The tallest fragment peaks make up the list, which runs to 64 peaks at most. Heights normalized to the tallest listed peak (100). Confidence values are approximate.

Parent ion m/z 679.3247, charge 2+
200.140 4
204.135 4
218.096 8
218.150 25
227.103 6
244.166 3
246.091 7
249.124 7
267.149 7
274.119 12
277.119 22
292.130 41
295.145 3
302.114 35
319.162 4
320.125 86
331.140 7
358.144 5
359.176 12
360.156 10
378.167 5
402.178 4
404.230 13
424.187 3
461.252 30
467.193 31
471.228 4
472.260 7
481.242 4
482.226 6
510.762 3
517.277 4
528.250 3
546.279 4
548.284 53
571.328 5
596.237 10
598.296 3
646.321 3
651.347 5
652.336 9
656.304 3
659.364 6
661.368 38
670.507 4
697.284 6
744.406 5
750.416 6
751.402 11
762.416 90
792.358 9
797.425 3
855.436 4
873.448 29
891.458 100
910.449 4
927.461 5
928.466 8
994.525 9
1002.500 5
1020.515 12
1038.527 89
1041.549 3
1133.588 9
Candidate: (fo)-GSFFETLSGWAK [0.85] or other [0.15]
Chemical formula: C64H88N14O19; Matched intensity: 79%; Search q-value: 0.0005; Organism: Saccharomyces cerevisiae; Observed mass: 1356.635 Da; Residues whose order the peaks leave open: G1-F3, A11-K12
Ion assignments: {"y2 +AK": 218.150, "y3 +W": 404.230, "y4 +G": 461.252, "y5 +S": 548.284, "y6 +L": 661.368, "y7 +T": 762.416, "y8 +E": 891.458, "y9 +F": 1038.527, "b3 +(fo)-GSF": 320.125, "b4 +F": 467.193, "b5 +E": 596.237, "b6 +T": 697.284, "y2-H2O": 200.140, "y7-H2O": 744.406, "y8-H2O": 873.448, "y9-H2O": 1020.515, "y9-H2O++": 510.762, "b3-H2O": 302.114, "b7-H2O": 792.358, "a3": 292.130, "internal-FE-CO": 249.124, "internal-FF-CO": 267.149, "internal-FE": 277.119, "internal-FF": 295.145, "internal-SGW": 331.140, "internal-FET-H2O": 360.156, "internal-FET": 378.167, "internal-SGWA": 402.178, "internal-FFE": 424.187}

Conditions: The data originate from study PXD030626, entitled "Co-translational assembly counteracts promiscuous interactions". The sample under study is from Saccharomyces cerevisiae. Strep-Tactin affinity pull-down eluates reduced (TCEP), alkylated (IAA), S-trap tryptic digestion, OASIS desalting; nano-LC C18 (50 cm) 90 min gradient, data-dependent HCD on Orbitrap Fusion Lumos. Sample conditions: material: affinity pull-down eluate. The digestion used trypsin. Tandem mass spectra were obtained on Orbitrap Fusion Lumos. These are deconvoluted peaks, so an ion of higher charge, the precursor included, can appear at its 1+ m/z.